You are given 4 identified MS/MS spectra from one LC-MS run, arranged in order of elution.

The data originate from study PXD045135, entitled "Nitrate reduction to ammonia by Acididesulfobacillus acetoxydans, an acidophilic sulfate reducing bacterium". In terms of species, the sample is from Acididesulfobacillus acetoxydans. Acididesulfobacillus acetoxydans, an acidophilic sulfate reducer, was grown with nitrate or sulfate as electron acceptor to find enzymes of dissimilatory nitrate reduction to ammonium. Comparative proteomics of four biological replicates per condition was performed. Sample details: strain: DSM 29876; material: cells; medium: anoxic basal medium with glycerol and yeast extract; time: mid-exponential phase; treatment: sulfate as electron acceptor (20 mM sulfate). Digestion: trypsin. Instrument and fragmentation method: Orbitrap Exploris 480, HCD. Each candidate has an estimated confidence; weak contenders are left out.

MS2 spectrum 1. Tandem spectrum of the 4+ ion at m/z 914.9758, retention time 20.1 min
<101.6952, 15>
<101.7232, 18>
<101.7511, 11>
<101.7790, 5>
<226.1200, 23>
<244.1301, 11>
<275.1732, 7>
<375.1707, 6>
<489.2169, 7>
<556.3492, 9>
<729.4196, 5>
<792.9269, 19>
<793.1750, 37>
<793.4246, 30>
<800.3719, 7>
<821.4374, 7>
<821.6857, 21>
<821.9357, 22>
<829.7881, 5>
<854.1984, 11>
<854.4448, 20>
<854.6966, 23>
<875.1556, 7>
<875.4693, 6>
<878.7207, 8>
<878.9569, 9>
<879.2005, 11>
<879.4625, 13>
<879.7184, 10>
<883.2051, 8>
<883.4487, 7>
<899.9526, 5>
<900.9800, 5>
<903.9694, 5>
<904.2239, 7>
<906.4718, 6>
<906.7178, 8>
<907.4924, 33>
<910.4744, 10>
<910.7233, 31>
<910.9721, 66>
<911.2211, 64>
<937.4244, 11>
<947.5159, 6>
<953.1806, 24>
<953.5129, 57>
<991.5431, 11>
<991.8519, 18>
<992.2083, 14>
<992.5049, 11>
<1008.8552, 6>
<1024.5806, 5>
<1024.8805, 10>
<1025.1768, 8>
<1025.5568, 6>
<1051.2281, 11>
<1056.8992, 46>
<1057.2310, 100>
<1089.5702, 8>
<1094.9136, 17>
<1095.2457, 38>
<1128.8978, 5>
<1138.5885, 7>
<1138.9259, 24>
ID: GSVMNPVDHPHGGGEGRNPIGRNPVTPWGKPALGAK
ID confidence: fairly high
Alternatives: nothing close
Protein match: Large ribosomal subunit protein uL2 (rplB, A0A8S0WLR4)
Organism: Acididesulfobacillus acetoxydans
Stretches of unproven order: G1-S2, P6-D8, P10-E15, G16-K30, P31-L33, G34-K36
Annotation:
<101.6952, 15> ?
<101.7232, 18> ?
<101.7511, 11> ?
<101.7790, 5> ?
<226.1200, 23> b3-H2O
<244.1301, 11> b3
<275.1732, 7> y3
<375.1707, 6> b4
<489.2169, 7> b5
<556.3492, 9> y6
<729.4196, 5> y21³⁺
<792.9269, 19> ?
<793.1750, 37> ?
<793.4246, 30> ?
<800.3719, 7> b8
<821.4374, 7> ?
<821.6857, 21> ?
<821.9357, 22> ?
<829.7881, 5> ?
<854.1984, 11> y33⁴⁺
<854.4448, 20> y33⁴⁺ isotope
<854.6966, 23> y33⁴⁺ 2nd isotope
<875.1556, 7> ?
<875.4693, 6> ?
<878.7207, 8> ?
<878.9569, 9> y34⁴⁺
<879.2005, 11> y34⁴⁺ isotope
<879.4625, 13> ?
<879.7184, 10> ?
<883.2051, 8> ?
<883.4487, 7> ?
<899.9526, 5> ?
<900.9800, 5> ?
<903.9694, 5> ?
<904.2239, 7> ?
<906.4718, 6> ?
<906.7178, 8> ?
<907.4924, 33> y27³⁺
<910.4744, 10> precursor-H2O⁴⁺
<910.7233, 31> precursor-NH3⁴⁺
<910.9721, 66> precursor-NH3⁴⁺ isotope
<911.2211, 64> precursor-NH3⁴⁺ 2nd isotope
<937.4244, 11> b9
<947.5159, 6> ?
<953.1806, 24> y28³⁺
<953.5129, 57> y28³⁺ isotope
<991.5431, 11> ?
<991.8519, 18> ?
<992.2083, 14> ?
<992.5049, 11> ?
<1008.8552, 6> ?
<1024.5806, 5> ?
<1024.8805, 10> ?
<1025.1768, 8> ?
<1025.5568, 6> ?
<1051.2281, 11> ?
<1056.8992, 46> y31³⁺
<1057.2310, 100> y31³⁺ isotope
<1089.5702, 8> ?
<1094.9136, 17> y32³⁺
<1095.2457, 38> y32³⁺ isotope
<1128.8978, 5> ?
<1138.5885, 7> y33³⁺
<1138.9259, 24> y33³⁺ isotope

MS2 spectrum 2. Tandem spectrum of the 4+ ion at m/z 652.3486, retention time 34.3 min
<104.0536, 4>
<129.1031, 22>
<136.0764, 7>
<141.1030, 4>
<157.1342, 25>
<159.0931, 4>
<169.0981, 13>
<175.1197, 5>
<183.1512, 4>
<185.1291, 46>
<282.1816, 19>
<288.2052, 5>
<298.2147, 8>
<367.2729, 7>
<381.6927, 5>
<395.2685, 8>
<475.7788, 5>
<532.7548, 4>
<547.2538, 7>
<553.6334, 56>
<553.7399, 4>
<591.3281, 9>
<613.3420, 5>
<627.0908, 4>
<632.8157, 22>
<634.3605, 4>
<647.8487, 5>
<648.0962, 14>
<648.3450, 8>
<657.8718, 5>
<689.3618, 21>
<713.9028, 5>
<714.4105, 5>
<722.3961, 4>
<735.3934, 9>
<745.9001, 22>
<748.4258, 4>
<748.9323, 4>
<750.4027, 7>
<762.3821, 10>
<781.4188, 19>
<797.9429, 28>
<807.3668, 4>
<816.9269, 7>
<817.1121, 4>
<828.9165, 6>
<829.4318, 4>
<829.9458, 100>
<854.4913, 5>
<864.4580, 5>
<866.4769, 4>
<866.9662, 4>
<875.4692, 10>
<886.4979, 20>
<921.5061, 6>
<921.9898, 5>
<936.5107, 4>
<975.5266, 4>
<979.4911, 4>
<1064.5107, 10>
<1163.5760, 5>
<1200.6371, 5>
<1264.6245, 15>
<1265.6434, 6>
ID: TGSIKPHTKFSGEVYVLSKEEGGR
ID confidence: fairly high
Alternatives: nothing close
Protein match: Elongation factor Tu (tuf, A0A8S0W6T7)
Organism: Acididesulfobacillus acetoxydans
Stretches of unproven order: G2-K9, F10-V14, S18-K19, E20-G23
Annotation:
<104.0536, 4> ?
<129.1031, 22> ?
<136.0764, 7> Y immonium
<141.1030, 4> ?
<157.1342, 25> ?
<159.0931, 4> ?
<169.0981, 13> ?
<175.1197, 5> y1
<183.1512, 4> ?
<185.1291, 46> ?
<282.1816, 19> ?
<288.2052, 5> ?
<298.2147, 8> ?
<367.2729, 7> ?
<381.6927, 5> y7²⁺
<395.2685, 8> ?
<475.7788, 5> b9²⁺
<532.7548, 4> ?
<547.2538, 7> y5
<553.6334, 56> ?
<553.7399, 4> ?
<591.3281, 9> ?
<613.3420, 5> ?
<627.0908, 4> y23⁴⁺
<632.8157, 22> ?
<634.3605, 4> ?
<647.8487, 5> precursor-H2O⁴⁺
<648.0962, 14> precursor-NH3⁴⁺
<648.3450, 8> precursor-NH3⁴⁺ isotope
<657.8718, 5> ?
<689.3618, 21> ?
<713.9028, 5> ?
<714.4105, 5> ?
<722.3961, 4> ?
<735.3934, 9> b14²⁺
<745.9001, 22> ?
<748.4258, 4> ?
<748.9323, 4> ?
<750.4027, 7> ?
<762.3821, 10> y7
<781.4188, 19> ?
<797.9429, 28> ?
<807.3668, 4> ?
<816.9269, 7> b15²⁺
<817.1121, 4> ?
<828.9165, 6> y15²⁺
<829.4318, 4> ?
<829.9458, 100> ?
<854.4913, 5> ?
<864.4580, 5> ?
<866.4769, 4> b16²⁺
<866.9662, 4> ?
<875.4692, 10> y8
<886.4979, 20> ?
<921.5061, 6> ?
<921.9898, 5> ?
<936.5107, 4> ?
<975.5266, 4> ?
<979.4911, 4> ?
<1064.5107, 10> ?
<1163.5760, 5> ?
<1200.6371, 5> ?
<1264.6245, 15> ?
<1265.6434, 6> ?
Apparently also in the isolation window: ALLPALITVEKEM(+15.99)NELR/3 at m/z 652.70, with b2 (185.1291); y2 (288.2052); b3 (298.2147); b4 (395.2685); y6 (807.3668); y8 (1064.5107); y9 (1163.5760); y10 (1264.6245)

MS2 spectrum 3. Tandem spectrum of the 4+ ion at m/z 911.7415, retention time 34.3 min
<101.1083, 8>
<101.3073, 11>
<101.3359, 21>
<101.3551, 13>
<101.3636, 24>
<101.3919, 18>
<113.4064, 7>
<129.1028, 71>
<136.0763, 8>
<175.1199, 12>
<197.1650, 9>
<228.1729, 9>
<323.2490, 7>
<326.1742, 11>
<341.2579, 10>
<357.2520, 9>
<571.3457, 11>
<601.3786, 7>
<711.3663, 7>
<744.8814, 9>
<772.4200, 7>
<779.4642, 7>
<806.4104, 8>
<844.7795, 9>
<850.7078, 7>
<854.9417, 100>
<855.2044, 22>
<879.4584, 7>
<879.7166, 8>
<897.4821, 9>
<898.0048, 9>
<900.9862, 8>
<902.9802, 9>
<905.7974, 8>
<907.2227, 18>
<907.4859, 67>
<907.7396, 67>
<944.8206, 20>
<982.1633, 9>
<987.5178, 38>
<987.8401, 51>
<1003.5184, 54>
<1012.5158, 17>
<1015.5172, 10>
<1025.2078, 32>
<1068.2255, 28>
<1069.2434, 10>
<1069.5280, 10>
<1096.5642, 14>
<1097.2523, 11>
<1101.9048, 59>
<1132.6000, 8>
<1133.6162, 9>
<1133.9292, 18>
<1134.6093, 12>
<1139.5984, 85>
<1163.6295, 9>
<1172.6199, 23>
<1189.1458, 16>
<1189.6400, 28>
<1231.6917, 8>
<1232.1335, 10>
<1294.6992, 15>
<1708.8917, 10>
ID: KVLTEIQNGEFAKRWLLENQVNRPAFNAMAR
ID confidence: fairly high
Alternatives: nothing close
Protein match: Ketol-acid reductoisomerase (NADP(+)) (ilvC, A0A8S0XBV1)
Organism: Acididesulfobacillus acetoxydans
Stretches of unproven order: N8-E10, F11-R14, L16-E18, N19-M29
Annotation:
<101.1083, 8> a1
<101.3073, 11> ?
<101.3359, 21> ?
<101.3551, 13> ?
<101.3636, 24> ?
<101.3919, 18> ?
<113.4064, 7> ?
<129.1028, 71> ?
<136.0763, 8> ?
<175.1199, 12> y1
<197.1650, 9> ?
<228.1729, 9> b2
<323.2490, 7> b3-H2O
<326.1742, 11> ?
<341.2579, 10> b3
<357.2520, 9> ?
<571.3457, 11> b5
<601.3786, 7> ?
<711.3663, 7> ?
<744.8814, 9> y13²⁺
<772.4200, 7> ?
<779.4642, 7> ?
<806.4104, 8> ?
<844.7795, 9> y21³⁺
<850.7078, 7> ?
<854.9417, 100> ?
<855.2044, 22> ?
<879.4584, 7> ?
<879.7166, 8> y30⁴⁺
<897.4821, 9> ?
<898.0048, 9> ?
<900.9862, 8> b15²⁺
<902.9802, 9> ?
<905.7974, 8> ?
<907.2227, 18> precursor-H2O⁴⁺
<907.4859, 67> precursor-NH3⁴⁺
<907.7396, 67> precursor-NH3⁴⁺ isotope
<944.8206, 20> y24³⁺
<982.1633, 9> ?
<987.5178, 38> y25³⁺
<987.8401, 51> ?
<1003.5184, 54> ?
<1012.5158, 17> ?
<1015.5172, 10> y17²⁺
<1025.2078, 32> y26³⁺
<1068.2255, 28> y27³⁺
<1069.2434, 10> ?
<1069.5280, 10> ?
<1096.5642, 14> ?
<1097.2523, 11> ?
<1101.9048, 59> y28³⁺
<1132.6000, 8> ?
<1133.6162, 9> b29³⁺
<1133.9292, 18> ?
<1134.6093, 12> ?
<1139.5984, 85> y29³⁺
<1163.6295, 9> ?
<1172.6199, 23> y30³⁺
<1189.1458, 16> ?
<1189.6400, 28> ?
<1231.6917, 8> ?
<1232.1335, 10> ?
<1294.6992, 15> ?
<1708.8917, 10> y29²⁺

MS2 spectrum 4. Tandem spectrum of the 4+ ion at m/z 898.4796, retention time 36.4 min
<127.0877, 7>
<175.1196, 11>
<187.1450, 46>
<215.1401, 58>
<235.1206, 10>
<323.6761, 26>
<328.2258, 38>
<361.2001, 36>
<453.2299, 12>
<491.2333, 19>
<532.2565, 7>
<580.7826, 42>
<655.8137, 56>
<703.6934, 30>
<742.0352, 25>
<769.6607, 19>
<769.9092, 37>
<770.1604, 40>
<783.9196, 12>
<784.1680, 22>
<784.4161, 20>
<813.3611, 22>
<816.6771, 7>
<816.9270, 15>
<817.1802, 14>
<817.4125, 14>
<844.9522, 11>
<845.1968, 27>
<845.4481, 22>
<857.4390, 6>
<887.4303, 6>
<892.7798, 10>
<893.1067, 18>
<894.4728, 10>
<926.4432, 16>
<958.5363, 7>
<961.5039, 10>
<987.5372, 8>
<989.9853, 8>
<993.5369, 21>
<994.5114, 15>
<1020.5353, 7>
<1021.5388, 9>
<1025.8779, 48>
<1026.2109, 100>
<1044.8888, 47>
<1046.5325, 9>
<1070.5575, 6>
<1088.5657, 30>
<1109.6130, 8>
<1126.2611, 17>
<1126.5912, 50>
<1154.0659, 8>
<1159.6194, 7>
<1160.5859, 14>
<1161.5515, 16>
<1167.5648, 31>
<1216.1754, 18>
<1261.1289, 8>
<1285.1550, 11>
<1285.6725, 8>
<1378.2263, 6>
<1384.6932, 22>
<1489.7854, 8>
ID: TILMGPPGAGKGTQAAVLVDRFHIPHISTGDMFR
ID confidence: fairly high
Alternatives: nothing close
Protein match: Adenylate kinase (adk, A0A8S0WEI5)
Organism: Acididesulfobacillus acetoxydans
Stretches of unproven order: T1-I2, P7-A16, V17-D20, R21-H23, S28-D31, M32-F33
Annotation:
<127.0877, 7> ?
<175.1196, 11> y1
<187.1450, 46> a2
<215.1401, 58> b2
<235.1206, 10> ?
<323.6761, 26> ?
<328.2258, 38> b3
<361.2001, 36> ?
<453.2299, 12> y3
<491.2333, 19> ?
<532.2565, 7> y9²⁺
<580.7826, 42> y10²⁺
<655.8137, 56> ?
<703.6934, 30> ?
<742.0352, 25> ?
<769.6607, 19> ?
<769.9092, 37> ?
<770.1604, 40> ?
<783.9196, 12> ?
<784.1680, 22> ?
<784.4161, 20> ?
<813.3611, 22> y7
<816.6771, 7> y31⁴⁺
<816.9270, 15> y31⁴⁺ isotope
<817.1802, 14> y31⁴⁺ 2nd isotope
<817.4125, 14> ?
<844.9522, 11> ?
<845.1968, 27> ?
<845.4481, 22> ?
<857.4390, 6> y14²⁺
<887.4303, 6> ?
<892.7798, 10> ?
<893.1067, 18> ?
<894.4728, 10> ?
<926.4432, 16> y8
<958.5363, 7> ?
<961.5039, 10> ?
<987.5372, 8> ?
<989.9853, 8> ?
<993.5369, 21> y28³⁺
<994.5114, 15> ?
<1020.5353, 7> ?
<1021.5388, 9> ?
<1025.8779, 48> y29³⁺
<1026.2109, 100> y29³⁺ isotope
<1044.8888, 47> y30³⁺
<1046.5325, 9> ?
<1070.5575, 6> y18²⁺
<1088.5657, 30> y31³⁺
<1109.6130, 8> ?
<1126.2611, 17> y32³⁺
<1126.5912, 50> y32³⁺ isotope
<1154.0659, 8> ?
<1159.6194, 7> b23²⁺
<1160.5859, 14> ?
<1161.5515, 16> ?
<1167.5648, 31> ?
<1216.1754, 18> b24²⁺
<1261.1289, 8> ?
<1285.1550, 11> ?
<1285.6725, 8> ?
<1378.2263, 6> ?
<1384.6932, 22> ?
<1489.7854, 8> y28²⁺